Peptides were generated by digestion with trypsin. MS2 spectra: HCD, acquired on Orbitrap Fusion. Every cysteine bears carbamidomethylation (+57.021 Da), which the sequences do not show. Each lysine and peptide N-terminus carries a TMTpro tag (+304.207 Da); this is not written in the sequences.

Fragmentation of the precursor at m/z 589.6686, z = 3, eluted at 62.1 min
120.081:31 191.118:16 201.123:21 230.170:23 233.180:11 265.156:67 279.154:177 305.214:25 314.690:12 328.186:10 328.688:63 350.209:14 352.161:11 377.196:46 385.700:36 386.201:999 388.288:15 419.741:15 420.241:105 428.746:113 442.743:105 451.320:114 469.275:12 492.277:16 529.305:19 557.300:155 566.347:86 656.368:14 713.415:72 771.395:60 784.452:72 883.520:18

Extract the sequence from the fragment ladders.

For precursor m/z 589.6686 and charge 3+: neutral mass 1765.984 Da.

y series read C-terminus first; origin at water plus a proton (19.018):
y1 451.320: +432.302 = K(+304.21)
y2 566.347: +115.027 = D
y3 713.415: +147.068 = F
y4 784.452: +71.037 = A
y5 883.520: +99.068 = V
Gap between the last y ion and the whole peptide (MH+): 883.47 = residues not identified by this step

From a start of one proton (1.007), the b ions read from the N-terminal end:
b1 420.241: +419.234 = D with the terminal +304.21
b2 557.300: +137.059 = H
b3 656.368: +99.068 = V
b4 771.395: +115.027 = D

Between the cleavages of b 771.395 and y 883.520, by the precursor mass: 113.08 = L/I

matched_peptide = DHVDIVAFDK; calculated_mass = 1765.986 Da. The steps do not tell L from I, so the letters chosen there are not shown by the ladders.

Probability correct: 99%
Ion assignments:
120.081  imm F
279.154  b(2)^2+
305.214  intact tag
328.186  int(VDI)
328.688  b(3)^2+
352.161  int(HVD)
377.196  b(4)-18^2+
386.201  b(4)^2+
420.241  b(1)
442.743  b(5)^2+
451.320  y(1)
492.277  b(6)^2+
529.305  a(2)
557.300  b(2)
566.347  y(2)
656.368  b(3)
713.415  y(3)
771.395  b(4)
784.452  y(4)
883.520  y(5)